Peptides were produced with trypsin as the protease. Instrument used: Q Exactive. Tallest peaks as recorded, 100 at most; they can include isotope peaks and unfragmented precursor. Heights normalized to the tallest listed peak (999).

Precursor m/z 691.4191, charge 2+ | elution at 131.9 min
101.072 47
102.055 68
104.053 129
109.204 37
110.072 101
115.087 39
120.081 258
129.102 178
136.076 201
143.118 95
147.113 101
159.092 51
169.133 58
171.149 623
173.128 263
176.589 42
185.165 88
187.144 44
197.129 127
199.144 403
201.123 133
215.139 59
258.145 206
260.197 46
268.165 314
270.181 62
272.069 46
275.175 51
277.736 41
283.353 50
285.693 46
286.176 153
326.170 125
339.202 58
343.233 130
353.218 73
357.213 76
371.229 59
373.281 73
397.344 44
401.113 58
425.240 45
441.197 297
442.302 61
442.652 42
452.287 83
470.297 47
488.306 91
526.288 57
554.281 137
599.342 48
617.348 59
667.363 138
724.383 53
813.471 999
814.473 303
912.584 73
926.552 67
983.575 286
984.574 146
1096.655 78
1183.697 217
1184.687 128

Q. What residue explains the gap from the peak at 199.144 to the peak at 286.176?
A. The match is serine (S): gap 87.032, residue mass 87.032.

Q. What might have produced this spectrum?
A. VVSIGIPVEDLLK
Assignment confidence: high

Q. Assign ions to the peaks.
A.
y1: 147.113
y2: 260.197
y3: 373.281
y4: 488.306
y5: 617.348
y7: 813.471
y8: 926.552
y9: 983.575
y10: 1096.655
y11: 1183.697
b2: 199.144
b3: 286.176
y1-H2O: 129.102
y4-H2O: 470.297
y5-H2O: 599.342
b3-H2O: 268.165
a2: 171.149
int(PV-CO): 169.133
int(SI-CO): 173.128
int(PV): 197.129
int(SI): 201.123
int(SIG): 258.145
int(PVE): 326.170
int(VSIG): 357.213
int(SIGI): 371.229
int(PVED): 441.197
int(PVEDL): 554.281
int(PVEDLL): 667.363
Imm-E: 102.055
y7 M+1: 814.473
y9 M+1: 984.574

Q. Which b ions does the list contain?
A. b2 and b3.

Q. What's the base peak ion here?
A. At m/z 813.471 the ion is y7, which denotes the last 7 residues (PVEDLLK), charge 1+.

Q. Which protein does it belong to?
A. Alanine--tRNA ligase (AARS, A0A8C4ETP0), residues 732 to 744.